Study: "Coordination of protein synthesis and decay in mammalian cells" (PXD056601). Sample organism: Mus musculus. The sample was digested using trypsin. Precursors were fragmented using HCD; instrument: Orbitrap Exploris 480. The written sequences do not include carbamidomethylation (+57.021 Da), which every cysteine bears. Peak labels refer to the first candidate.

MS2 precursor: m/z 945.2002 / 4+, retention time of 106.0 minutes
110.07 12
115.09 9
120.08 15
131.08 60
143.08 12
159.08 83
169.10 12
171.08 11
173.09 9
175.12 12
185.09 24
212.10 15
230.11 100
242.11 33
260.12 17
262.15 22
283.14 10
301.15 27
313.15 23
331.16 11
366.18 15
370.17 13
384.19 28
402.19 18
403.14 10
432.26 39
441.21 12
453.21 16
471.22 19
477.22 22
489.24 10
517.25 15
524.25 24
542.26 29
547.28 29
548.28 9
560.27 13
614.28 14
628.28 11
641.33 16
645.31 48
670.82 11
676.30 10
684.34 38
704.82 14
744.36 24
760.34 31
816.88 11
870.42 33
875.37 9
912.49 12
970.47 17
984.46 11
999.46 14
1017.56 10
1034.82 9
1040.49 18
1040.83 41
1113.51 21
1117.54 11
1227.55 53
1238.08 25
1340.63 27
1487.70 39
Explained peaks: 175.12 -> y1, 262.15 -> y2, 432.26 -> y4, 547.28 -> y5, 684.34 -> y6, 870.42 -> y7, 999.46 -> y8, 1113.51 -> y9, 1227.55 -> y10, 614.28 -> y10++, 1340.63 -> y11, 670.82 -> y11++, 1487.70 -> y12, 744.36 -> y12++, 1238.08 -> y20++, 984.46 -> y24+++, 1040.49 -> y26+++, 159.08 -> b2, 230.11 -> b3, 301.15 -> b4, 402.19 -> b5, 560.27 -> b7, 212.10 -> b3-H2O, 283.14 -> b4-H2O, 384.19 -> b5-H2O, 471.22 -> b6-H2O, 542.26 -> b7-H2O, 641.33 -> b8-H2O, 131.08 -> a2, 115.09 -> internal AA-CO, 143.08 -> internal AA, 169.10 -> internal PA, 173.09 -> internal AT, 242.11 -> internal ATS-H2O, 260.12 -> internal ATS, 331.16 -> internal AATS, 403.14 -> internal CNQ, 477.22 -> internal PNHQ, 517.25 -> internal PAPNH, 645.31 -> internal PAPNHQ, 110.07 -> imm. H, 120.08 -> imm. F, 1040.83 -> y26+++ iso1
Likeliest peptide: SAAATSAVPAPNHQPEVFCNQIFINNEWHDAVSR [99%]
Molecular formula: C165H245N49O52S; Monoisotopic mass: 3776.7754 Da; Intensity explained: 79%; Protein match: Aldehyde dehydrogenase, mitochondrial (Aldh2, P47738); Taxon: Mus musculus; Precursor neutral mass: 3776.772 Da; Residues whose order the peaks leave open: S1-A2, S6-A7, P9-A10, P11-Q14, P15-I22, A31-V32